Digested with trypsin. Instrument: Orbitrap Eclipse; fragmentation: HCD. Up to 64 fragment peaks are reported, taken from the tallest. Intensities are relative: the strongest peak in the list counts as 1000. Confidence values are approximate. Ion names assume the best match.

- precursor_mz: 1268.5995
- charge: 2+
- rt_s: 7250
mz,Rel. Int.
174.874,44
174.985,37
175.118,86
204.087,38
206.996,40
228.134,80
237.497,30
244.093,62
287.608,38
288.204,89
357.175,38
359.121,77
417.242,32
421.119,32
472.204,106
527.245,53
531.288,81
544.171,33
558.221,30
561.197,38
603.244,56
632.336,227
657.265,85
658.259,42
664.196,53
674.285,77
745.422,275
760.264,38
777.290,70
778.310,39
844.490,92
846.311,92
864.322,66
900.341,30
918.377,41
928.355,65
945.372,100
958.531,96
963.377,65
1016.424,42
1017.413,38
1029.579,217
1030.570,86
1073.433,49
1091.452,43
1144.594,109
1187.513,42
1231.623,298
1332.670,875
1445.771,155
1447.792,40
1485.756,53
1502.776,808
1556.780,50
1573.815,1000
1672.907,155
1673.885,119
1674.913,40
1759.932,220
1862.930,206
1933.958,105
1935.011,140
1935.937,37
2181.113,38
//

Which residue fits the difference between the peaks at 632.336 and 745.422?
With a residue mass of 113.084, leucine or isoleucine (L/I) matches the gap of 113.086.

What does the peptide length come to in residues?
Length: 24 residues.

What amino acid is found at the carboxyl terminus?
It is arginine (R).

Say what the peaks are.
[(175.118, "y1 +R"), (288.204, "y2 +L"), (417.242, "y3 +E"), (531.288, "y4 +N"), (632.336, "y5 +T"), (745.422, "y6 +L"), (844.490, "y7 +V"), (958.531, "y8 +N"), (1029.579, "y9 +A"), (1144.594, "y10 +D"), (1231.623, "y11 +S"), (1332.670, "y12 +T"), (1445.771, "y13 +I"), (1502.776, "y14 +G"), (1573.815, "y15 +A"), (1672.907, "y16 +V"), (1759.932, "y17 +S"), (1862.930, "y18 +C"), (1933.958, "y19 +A"), (228.134, "b2 +LN"), (357.175, "b3 +E"), (472.204, "b4 +D"), (603.244, "b5 +M"), (674.285, "b6 +A"), (777.290, "b7 +C"), (864.322, "b8 +S"), (963.377, "b9 +V"), (1091.452, "b11 +AG"), (1485.756, "y14-17"), (1556.780, "y15-17"), (657.265, "b6-17"), (760.264, "b7-17"), (846.311, "b8-18"), (945.372, "b9-18"), (1016.424, "b10-18"), (1017.413, "b10-17"), (1073.433, "b11-18"), (1187.513, "b12-17"), (244.093, "internal NE"), (359.121, "internal NED"), (421.119, "internal DMAC")]

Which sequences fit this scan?
LNEDMACSVAGITSDANVLTNELR (99%)

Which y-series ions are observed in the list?
y1, y2, y3, y4, y5, y6, y7, y8, y9, y10, y11, y12, y13, y14, y15, y16, y17, y18 and y19.

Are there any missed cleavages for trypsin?
None present.

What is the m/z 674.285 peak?
m/z 674.285, ion b6, the first 6 residues (LNEDMA), charge 1+.

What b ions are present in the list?
b2, b3, b4, b5, b6, b7, b8, b9 and b11.